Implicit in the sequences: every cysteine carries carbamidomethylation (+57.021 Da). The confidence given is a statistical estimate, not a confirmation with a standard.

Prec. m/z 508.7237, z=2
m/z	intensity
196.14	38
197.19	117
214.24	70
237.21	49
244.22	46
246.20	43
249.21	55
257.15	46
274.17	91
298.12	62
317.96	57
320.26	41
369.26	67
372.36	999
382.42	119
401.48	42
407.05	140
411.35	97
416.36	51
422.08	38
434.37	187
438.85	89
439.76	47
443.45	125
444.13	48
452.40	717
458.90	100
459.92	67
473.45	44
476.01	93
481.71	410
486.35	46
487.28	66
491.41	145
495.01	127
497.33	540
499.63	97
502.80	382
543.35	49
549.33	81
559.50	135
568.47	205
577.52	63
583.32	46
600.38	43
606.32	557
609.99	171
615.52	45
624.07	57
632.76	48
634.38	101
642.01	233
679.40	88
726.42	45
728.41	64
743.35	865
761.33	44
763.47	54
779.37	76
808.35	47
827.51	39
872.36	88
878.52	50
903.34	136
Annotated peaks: 246.20 is a2, 274.17 is b2, 372.36 is y6++, 411.35 is b3, 434.37 is y3, 452.40 is y7++, 499.63 is parent-H2O++, 549.33 is y4, 583.32 is b5, 606.32 is y5, 726.42 is y6-NH3, 743.35 is y6, 903.34 is y7
Best hit: ICHGDVCR (0.99)
Modifications: only the fixed ones; Mass error: +0.1 ppm; Intensity explained: 44%; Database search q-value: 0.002; Precursor neutral mass: 1015.433 Da; Order not shown by the fragments: V6-R8

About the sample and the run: Derived from Pogona vitticeps. The enzyme used for digestion was trypsin. MS/MS acquired on Orbitrap Fusion Lumos. Fragments were measured at unit resolution, so match them within 0.5 m/z.